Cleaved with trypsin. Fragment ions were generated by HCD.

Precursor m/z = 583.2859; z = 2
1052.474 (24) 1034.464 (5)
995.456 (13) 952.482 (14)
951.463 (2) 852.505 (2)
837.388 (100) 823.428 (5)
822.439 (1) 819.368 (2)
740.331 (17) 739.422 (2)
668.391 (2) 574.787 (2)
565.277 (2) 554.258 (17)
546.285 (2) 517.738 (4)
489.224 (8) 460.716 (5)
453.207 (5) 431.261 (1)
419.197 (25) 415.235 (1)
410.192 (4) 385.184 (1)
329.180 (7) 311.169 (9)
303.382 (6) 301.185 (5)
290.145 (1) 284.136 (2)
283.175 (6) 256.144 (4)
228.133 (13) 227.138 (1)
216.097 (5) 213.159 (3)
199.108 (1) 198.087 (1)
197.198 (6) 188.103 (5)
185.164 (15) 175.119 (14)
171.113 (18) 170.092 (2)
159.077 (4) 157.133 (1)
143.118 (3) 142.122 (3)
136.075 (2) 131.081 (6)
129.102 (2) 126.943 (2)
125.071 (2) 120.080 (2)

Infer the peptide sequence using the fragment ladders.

The neutral mass calculated from the precursor m/z 583.2859 and charge 2+ is 1164.557 Da.

For the y series, read from the C-terminus and start from water plus a proton (19.018):
y1 175.119: +156.101 = R
y2 290.145: +115.026 = D
y3 453.207: +163.062 = Y
y4 554.258: +101.051 = T
y5 740.331: +186.073 = W
y6 837.388: +97.057 = P
y8 995.456: +158.068 = a gap that may be A + S, or G + T (this step gives no order)
y9 1052.474: +57.018 = G
Beyond the last y ion, up to the whole peptide (MH+): 113.09 = L/I

Take a proton (1.007) as the start and read the b series from the N-terminus:
b2 171.113: +170.106 = a gap that may be A + V, or G + L/I (this step gives no order)
b3 228.133: +57.020 = G
b4 329.180: +101.047 = T

Assigned peptide LGGTPWTYDR, theoretical mass 1164.556 Da. The masses do not tell L from I, so that choice is not read from the ladders.

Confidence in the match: 99%
Fragment annotation:
| m/z | ion |
|---|---|
| 837.388 | y6 |
| 419.197 | y6++ |
| 1052.474 | y9 |
| 171.113 | b2 |
| 740.331 | y5 |
| 554.258 | y4 |
| 175.119 | y1 |
| 228.133 | b3 |
| 995.456 | y8 |
| 311.169 | b4-H2O |
| 489.224 | y8-H2O++ |
| 329.180 | b4 |
| 131.081 | GT-CO internal |
| 1034.464 | y9-H2O |
| 453.207 | y3 |
| 216.097 | GGT internal |
| 460.716 | y7-H2O++ |
| 301.185 | a4 |
| 410.192 | y6-H2O++ |
| 159.077 | GT internal |
| 256.144 | PW-CO internal |
| 517.738 | y9-H2O++ |
| 143.118 | a2 |
| 284.136 | PW internal |
| 136.075 | imm Y |
| 819.368 | y6-H2O |
| 290.145 | y2 |
| 385.184 | TPW internal |
| 198.087 | GGT-H2O internal |
| 199.108 | TP internal |